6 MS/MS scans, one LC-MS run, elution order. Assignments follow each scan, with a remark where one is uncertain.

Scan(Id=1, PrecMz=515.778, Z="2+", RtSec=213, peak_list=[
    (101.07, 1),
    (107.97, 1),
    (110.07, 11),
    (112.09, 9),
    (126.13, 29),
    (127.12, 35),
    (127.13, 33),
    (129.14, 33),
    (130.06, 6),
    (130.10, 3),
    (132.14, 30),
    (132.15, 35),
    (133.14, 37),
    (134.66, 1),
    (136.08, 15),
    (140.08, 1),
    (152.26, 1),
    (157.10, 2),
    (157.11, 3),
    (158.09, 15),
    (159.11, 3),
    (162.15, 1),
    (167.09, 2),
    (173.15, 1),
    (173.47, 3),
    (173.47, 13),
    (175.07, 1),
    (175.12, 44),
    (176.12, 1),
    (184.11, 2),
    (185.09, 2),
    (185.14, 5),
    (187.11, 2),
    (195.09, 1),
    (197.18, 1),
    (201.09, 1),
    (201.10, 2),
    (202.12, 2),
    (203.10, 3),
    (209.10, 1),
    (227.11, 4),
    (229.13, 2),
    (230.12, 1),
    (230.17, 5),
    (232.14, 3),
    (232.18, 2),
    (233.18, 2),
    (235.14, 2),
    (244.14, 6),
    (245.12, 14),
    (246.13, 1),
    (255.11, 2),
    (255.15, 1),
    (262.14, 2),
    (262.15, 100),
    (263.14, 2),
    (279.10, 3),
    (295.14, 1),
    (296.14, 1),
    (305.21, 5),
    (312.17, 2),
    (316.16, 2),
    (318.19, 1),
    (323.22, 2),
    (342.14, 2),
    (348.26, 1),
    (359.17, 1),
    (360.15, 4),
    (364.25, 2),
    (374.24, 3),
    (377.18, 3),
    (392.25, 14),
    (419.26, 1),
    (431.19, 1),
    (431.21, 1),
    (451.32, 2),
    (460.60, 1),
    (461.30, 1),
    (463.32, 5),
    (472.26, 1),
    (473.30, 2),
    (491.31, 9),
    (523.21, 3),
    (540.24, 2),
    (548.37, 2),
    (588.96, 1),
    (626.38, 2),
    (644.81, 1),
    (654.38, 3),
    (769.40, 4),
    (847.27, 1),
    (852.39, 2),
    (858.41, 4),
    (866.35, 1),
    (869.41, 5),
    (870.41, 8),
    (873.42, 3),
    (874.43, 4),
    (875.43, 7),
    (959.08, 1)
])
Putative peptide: unassigned

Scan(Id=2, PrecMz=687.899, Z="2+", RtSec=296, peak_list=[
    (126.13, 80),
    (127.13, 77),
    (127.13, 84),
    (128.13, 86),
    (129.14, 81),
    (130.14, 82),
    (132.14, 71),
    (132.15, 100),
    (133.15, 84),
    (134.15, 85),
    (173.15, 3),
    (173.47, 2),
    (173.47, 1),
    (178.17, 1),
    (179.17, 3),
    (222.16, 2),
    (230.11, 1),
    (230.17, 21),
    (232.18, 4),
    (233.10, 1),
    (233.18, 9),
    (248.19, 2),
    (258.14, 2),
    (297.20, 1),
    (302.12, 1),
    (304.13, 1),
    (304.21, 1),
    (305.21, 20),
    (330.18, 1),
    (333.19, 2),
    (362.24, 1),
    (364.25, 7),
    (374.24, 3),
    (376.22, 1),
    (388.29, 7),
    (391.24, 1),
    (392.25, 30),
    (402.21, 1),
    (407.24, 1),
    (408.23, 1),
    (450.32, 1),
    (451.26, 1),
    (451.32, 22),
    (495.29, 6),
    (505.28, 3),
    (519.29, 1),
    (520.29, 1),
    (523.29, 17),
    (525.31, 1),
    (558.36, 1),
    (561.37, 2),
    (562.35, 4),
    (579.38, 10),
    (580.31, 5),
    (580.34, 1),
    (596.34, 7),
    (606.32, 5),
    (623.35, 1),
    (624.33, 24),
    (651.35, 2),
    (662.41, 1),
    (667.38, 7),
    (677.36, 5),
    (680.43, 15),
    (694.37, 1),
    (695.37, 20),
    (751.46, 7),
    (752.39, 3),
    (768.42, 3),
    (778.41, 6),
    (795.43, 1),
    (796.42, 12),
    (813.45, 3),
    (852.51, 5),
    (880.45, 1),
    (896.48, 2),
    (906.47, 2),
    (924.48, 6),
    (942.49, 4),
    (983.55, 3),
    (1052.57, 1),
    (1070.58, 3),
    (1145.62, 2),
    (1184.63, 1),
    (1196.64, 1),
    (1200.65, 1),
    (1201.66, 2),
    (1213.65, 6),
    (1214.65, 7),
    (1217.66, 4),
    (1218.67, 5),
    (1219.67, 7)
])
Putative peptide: [iTRAQ8plex]-SSSGGIMK[iTRAQ8plex] - low; alternatively [iTRAQ8plex]-SSPFNSK[iTRAQ8plex] - very low; alternatively [iTRAQ8plex]-SADAFQK[iTRAQ8plex] - very low
Another sequence also explains some of the peaks.
Peaks accounted for for the first candidate:
mz,ion
305.21,cleaved tag
364.25,a_1
392.25,b_1
451.32,y_1
896.48,a_7
906.47,b_7-18
924.48,b_7
983.55,y_7

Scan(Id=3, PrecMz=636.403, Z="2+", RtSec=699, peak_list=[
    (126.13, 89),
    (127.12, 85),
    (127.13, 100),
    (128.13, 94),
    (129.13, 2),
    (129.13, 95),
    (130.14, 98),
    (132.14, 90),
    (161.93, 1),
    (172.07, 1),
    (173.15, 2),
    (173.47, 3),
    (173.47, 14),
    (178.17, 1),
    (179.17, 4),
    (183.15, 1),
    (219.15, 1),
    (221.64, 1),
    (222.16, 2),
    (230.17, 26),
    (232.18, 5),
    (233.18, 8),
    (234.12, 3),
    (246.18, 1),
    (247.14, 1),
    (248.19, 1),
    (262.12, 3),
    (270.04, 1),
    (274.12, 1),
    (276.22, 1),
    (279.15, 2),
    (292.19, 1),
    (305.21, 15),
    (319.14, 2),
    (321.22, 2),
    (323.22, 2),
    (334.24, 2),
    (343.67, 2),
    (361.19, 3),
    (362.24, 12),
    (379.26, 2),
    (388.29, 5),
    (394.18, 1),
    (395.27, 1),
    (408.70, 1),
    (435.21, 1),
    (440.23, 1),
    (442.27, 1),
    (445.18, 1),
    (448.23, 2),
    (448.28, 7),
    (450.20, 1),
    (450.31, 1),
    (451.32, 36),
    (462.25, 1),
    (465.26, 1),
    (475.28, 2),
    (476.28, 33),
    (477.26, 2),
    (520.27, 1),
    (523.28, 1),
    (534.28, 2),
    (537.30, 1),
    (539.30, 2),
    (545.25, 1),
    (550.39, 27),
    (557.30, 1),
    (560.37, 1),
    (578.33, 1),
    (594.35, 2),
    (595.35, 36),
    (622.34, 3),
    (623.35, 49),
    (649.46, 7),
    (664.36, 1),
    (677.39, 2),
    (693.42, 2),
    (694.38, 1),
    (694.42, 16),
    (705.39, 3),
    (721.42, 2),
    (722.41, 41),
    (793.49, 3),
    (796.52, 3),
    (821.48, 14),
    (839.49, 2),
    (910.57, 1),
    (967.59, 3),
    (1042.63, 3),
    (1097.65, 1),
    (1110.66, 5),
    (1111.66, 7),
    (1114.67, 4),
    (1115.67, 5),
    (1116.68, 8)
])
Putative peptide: no reliable match

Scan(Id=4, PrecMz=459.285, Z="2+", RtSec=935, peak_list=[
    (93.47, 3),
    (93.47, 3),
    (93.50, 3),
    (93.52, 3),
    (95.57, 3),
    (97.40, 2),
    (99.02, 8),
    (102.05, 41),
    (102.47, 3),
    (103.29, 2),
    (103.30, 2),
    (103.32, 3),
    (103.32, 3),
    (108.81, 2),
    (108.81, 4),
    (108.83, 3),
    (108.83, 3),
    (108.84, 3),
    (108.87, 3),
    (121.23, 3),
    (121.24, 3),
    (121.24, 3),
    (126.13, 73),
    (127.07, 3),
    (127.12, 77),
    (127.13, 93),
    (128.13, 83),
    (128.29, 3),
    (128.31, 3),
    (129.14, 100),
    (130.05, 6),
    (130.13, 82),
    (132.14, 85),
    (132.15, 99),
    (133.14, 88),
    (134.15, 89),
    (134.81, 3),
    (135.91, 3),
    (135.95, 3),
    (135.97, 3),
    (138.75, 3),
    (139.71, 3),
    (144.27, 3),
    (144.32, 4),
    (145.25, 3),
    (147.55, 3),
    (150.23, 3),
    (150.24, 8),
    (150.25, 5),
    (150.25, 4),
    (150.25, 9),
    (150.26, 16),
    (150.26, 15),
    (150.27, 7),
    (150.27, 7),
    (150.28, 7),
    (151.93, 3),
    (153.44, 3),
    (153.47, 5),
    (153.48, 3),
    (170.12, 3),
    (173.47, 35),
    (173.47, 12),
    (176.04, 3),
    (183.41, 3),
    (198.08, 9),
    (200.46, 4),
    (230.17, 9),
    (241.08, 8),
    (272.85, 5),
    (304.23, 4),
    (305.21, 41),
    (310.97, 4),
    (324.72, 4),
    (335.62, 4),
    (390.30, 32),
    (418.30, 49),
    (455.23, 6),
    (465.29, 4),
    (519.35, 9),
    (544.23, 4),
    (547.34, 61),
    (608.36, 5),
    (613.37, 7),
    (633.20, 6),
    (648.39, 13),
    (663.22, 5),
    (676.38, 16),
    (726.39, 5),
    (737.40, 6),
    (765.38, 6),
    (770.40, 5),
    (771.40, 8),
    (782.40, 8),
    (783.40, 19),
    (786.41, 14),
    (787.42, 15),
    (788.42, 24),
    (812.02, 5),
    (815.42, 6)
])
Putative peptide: not identified

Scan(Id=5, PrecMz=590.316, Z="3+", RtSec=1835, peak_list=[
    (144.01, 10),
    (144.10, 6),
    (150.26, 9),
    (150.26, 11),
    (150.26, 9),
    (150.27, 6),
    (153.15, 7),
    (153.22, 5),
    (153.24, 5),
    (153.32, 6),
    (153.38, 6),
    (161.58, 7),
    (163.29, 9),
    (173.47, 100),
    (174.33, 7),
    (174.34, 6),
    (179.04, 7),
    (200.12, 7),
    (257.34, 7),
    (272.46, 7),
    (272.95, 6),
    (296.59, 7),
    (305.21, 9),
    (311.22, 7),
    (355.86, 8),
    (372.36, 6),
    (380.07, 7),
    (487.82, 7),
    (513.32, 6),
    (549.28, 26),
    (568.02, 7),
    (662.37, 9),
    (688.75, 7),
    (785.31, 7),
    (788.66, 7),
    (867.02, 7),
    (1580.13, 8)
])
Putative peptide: unidentified

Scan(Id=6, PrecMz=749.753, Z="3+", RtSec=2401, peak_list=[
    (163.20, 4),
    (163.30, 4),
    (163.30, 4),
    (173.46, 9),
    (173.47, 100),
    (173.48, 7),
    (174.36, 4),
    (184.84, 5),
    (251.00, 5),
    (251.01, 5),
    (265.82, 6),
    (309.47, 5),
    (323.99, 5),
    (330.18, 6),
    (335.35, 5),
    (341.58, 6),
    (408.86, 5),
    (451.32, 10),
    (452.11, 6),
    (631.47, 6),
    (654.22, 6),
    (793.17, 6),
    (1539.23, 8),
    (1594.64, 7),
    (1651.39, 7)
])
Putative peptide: unidentified

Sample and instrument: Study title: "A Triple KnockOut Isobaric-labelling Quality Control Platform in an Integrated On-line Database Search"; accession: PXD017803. Biological source: Saccharomyces cerevisiae. Digestion: trypsin. Fragmented by HCD.